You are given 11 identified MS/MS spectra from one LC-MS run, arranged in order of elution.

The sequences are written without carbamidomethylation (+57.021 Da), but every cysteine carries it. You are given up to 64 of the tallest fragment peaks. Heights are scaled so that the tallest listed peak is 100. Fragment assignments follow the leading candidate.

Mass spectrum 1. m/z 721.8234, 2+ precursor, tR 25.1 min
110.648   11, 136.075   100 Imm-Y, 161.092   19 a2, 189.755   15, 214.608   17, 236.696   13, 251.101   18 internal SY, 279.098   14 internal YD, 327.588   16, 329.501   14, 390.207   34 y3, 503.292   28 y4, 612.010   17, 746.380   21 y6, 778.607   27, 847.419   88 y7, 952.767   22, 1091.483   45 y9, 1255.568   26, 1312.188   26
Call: TSYDETQDISQR
Conf.: very likely
Lower-ranked matches: none
Explained intensity: 64% | Residues the ladder does not order: T1-Y3, D4-E5, Q7-D8, S10-R12

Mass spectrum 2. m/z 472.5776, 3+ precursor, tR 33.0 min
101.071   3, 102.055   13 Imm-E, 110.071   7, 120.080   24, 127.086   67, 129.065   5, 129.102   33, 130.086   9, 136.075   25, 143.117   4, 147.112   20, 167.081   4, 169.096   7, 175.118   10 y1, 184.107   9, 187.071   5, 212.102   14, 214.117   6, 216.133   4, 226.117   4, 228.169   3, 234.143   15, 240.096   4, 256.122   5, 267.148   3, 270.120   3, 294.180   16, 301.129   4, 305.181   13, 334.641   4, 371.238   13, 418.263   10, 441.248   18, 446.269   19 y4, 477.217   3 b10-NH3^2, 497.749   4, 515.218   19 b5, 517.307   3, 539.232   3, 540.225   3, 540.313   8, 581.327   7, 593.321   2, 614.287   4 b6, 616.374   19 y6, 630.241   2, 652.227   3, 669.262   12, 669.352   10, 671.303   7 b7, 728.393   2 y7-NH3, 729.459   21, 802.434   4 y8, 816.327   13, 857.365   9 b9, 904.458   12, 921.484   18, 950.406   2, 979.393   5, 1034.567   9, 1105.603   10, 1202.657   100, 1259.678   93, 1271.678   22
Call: RGDADVGEGISLAR
Conf.: very likely
Lower-ranked matches: none
Explained intensity: 13% | Residues the ladder does not order: R1-D5, S11-A13

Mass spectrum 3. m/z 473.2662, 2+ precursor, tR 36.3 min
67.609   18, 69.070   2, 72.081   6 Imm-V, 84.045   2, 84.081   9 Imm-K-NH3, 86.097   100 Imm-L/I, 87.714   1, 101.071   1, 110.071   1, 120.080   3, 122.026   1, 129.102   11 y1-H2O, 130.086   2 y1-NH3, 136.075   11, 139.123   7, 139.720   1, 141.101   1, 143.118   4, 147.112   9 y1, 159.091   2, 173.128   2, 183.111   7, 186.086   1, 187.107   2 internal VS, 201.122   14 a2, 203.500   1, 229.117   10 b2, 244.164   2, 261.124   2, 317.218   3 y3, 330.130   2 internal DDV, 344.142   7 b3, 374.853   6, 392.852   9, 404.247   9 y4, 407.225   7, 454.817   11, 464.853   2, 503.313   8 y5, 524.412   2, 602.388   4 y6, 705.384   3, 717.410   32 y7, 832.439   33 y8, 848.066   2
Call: IDDVVSGIK
Conf.: near certain
Lower-ranked matches: none
Explained intensity: 70% | Residues the ladder does not order: G7-I8

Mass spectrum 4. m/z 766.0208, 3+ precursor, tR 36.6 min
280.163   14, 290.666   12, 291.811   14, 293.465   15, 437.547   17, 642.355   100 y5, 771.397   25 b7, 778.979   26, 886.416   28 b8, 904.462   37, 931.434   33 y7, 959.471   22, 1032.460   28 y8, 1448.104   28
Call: KTDNAQIDYTNTCEPQLER
Conf.: very likely
Lower-ranked matches: none
Explained intensity: 54% | Residues the ladder does not order: K1-I7, Y9-N11, C13-E14, P15-R19

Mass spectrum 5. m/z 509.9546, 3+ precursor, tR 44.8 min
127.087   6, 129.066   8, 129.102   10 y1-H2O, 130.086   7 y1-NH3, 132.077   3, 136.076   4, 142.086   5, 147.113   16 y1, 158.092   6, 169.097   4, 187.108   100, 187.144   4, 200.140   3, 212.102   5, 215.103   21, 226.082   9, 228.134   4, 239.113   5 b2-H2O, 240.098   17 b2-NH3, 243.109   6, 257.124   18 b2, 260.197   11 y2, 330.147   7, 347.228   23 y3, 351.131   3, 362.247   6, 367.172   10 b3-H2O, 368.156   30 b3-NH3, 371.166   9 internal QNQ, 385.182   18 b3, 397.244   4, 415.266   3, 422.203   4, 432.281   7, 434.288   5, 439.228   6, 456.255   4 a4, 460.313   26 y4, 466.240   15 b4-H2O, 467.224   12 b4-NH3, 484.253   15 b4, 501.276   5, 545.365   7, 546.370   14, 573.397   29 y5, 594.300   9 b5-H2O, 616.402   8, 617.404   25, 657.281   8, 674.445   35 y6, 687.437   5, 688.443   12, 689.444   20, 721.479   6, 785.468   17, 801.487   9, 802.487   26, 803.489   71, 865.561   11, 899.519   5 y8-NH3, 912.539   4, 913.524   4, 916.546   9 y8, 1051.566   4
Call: QQQVQNQTLLSLK
Conf.: near certain
Lower-ranked matches: none
Explained intensity: 40% | Residues the ladder does not order: N6-Q7

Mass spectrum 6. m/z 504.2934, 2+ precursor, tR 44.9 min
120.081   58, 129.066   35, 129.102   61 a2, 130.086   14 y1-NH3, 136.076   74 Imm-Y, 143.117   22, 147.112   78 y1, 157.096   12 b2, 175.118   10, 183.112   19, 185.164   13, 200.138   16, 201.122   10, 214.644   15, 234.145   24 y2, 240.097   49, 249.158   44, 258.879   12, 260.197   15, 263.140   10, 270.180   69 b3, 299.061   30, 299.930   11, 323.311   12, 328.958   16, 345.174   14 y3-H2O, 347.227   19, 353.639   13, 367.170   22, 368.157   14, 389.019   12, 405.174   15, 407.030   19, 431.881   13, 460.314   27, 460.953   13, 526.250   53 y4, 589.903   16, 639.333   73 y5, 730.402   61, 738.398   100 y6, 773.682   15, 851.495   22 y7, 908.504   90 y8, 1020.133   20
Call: VGLVIYESK
Conf.: near certain
Lower-ranked matches: none
Explained intensity: 50% | Residues the ladder does not order: Y6-E7

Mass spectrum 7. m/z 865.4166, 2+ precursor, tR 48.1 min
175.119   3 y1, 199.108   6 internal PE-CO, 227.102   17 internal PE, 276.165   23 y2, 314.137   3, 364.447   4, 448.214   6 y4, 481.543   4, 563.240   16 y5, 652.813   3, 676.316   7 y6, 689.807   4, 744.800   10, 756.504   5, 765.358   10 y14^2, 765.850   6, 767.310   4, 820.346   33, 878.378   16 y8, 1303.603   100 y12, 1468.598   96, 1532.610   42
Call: ISPEPSQLSDLDGDTR
Conf.: near certain
Lower-ranked matches: none
Explained intensity: 49% | Residues the ladder does not order: I1-S2, P3-E4, P5-L8, S9-D10, G13-D14

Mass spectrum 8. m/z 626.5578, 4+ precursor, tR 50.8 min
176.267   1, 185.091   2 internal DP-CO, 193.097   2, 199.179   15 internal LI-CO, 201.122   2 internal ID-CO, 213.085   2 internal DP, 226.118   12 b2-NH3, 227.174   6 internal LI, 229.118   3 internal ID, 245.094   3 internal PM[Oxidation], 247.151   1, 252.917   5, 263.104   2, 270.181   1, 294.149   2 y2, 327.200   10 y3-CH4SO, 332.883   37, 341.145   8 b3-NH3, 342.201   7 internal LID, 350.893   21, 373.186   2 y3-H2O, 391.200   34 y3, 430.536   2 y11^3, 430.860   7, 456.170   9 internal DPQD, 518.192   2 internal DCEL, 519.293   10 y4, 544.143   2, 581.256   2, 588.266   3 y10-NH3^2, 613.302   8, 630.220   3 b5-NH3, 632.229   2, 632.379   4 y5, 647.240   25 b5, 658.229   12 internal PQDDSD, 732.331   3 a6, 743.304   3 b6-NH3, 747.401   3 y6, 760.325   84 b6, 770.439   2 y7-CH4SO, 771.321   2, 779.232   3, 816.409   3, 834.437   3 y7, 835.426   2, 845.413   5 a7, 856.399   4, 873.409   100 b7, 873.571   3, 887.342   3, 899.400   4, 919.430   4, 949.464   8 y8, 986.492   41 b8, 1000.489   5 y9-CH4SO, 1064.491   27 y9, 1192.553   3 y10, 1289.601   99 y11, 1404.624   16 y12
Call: KNDCELILIDPQDDSDIKPM[Oxidation]K
Conf.: near certain
Lower-ranked matches: none
Explained intensity: 83% | Residues the ladder does not order: K1-E5, M20-K21

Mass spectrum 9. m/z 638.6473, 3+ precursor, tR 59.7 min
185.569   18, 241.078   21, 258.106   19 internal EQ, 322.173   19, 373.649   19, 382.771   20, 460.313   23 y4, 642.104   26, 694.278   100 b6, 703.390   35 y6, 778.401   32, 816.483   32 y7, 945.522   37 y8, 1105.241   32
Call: DSHPEQFQEIQDSILK
Conf.: very likely
Lower-ranked matches: none
Explained intensity: 57% | Residues the ladder does not order: D1-Q6, F7-Q8, Q11-D12, S13-K16

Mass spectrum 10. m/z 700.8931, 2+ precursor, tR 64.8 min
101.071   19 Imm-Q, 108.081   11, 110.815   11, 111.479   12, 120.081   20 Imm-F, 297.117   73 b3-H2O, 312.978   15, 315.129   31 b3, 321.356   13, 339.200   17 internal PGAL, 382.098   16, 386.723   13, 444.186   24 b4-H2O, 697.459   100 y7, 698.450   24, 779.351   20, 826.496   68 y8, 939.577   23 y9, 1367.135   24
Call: EGQFIEPGALIVK
Conf.: very likely
Lower-ranked matches: none
Explained intensity: 70% | Residues the ladder does not order: E1-Q3, P7-K13

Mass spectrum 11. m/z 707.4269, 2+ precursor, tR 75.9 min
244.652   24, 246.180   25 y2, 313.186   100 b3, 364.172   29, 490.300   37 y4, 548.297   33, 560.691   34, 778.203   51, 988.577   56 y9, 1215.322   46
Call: QALIGIISQPFVK
Conf.: very likely
Lower-ranked matches: none
Explained intensity: 50% | Residues the ladder does not order: Q1-L3, G5-Q9, P10-F11, V12-K13

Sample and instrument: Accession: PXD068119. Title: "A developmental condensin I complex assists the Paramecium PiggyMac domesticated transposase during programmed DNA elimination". Sampled organism(s): Paramecium tetraurelia. The peptides come from proteins digested with trypsin. Note that the instrument was timsTOF Pro 2.